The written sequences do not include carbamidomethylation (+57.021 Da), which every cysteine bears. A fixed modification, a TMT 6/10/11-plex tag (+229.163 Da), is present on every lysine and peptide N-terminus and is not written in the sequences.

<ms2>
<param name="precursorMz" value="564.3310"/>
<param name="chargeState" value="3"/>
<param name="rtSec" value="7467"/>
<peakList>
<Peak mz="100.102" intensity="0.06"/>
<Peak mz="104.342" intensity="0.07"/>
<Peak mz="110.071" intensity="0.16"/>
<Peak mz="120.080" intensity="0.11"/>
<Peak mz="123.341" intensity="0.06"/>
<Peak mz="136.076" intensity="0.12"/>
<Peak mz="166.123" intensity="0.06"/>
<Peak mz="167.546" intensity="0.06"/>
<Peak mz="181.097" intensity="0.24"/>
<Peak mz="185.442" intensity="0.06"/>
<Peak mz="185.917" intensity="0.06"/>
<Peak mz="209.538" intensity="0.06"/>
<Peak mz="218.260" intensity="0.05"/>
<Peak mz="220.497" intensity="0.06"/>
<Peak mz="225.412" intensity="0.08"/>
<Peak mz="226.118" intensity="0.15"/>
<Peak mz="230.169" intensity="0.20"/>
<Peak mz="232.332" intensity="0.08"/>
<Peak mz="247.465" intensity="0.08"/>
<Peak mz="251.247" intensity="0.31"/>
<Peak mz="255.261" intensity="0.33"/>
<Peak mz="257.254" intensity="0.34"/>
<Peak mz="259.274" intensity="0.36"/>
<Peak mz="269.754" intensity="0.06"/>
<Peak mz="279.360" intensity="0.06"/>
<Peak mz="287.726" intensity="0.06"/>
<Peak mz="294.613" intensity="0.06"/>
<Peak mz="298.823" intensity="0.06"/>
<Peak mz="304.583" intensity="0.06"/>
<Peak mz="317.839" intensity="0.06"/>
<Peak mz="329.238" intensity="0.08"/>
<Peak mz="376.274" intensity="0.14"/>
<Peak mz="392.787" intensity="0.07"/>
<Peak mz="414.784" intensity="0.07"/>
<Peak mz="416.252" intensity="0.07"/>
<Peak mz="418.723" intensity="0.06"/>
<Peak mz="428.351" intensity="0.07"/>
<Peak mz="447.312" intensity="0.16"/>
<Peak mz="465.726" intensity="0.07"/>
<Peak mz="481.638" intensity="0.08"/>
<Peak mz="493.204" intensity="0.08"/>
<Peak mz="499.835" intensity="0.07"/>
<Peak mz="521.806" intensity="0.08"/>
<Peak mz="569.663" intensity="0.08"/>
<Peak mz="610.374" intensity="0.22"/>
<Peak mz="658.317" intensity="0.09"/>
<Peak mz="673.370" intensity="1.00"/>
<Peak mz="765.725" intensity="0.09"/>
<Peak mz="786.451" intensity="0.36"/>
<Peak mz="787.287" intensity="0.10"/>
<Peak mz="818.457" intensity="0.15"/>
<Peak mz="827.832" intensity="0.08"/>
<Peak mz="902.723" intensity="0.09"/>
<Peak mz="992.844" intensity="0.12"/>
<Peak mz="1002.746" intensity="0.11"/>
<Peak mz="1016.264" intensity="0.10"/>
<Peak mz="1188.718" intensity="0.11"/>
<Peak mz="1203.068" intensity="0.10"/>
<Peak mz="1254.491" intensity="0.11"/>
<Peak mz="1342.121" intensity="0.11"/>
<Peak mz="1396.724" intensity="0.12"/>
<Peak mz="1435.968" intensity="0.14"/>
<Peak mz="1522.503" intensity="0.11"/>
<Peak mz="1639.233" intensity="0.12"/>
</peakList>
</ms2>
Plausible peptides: {"VTGADLPTPYAK": "99%"}
Modifications: only the fixed ones; Theoretical neutral mass: 1689.9707 Da; Error: +0.3 ppm; Share of listed intensity explained: 28%; Cleavages seen: 6 of 11; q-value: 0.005; Protein match: Pyruvate dehydrogenase E1 component subunit beta (MGAL_10B004524, A0A8B6FHZ6); Neutral mass: 1689.971 Da
Fragment ions: {"376.274": "y1", "447.312": "y2", "610.374": "y3", "329.238": "b1", "673.370": "b5", "786.451": "b6", "136.076": "imm. Y", "230.169": "whole tag"}

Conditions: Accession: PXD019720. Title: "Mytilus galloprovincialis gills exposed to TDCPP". Sample origin: Mytilus galloprovincialis. The sample: run type: fraction series; material: gills; mixed conditions: control, solvent control (acetone) and TDCPP 10 µg/L at 7 and 28 days; extract: high pH reversed-phase peptide fraction; fraction: fraction 5. Proteins were cut into peptides with trypsin. The instrument in this experiment was LTQ Orbitrap Elite.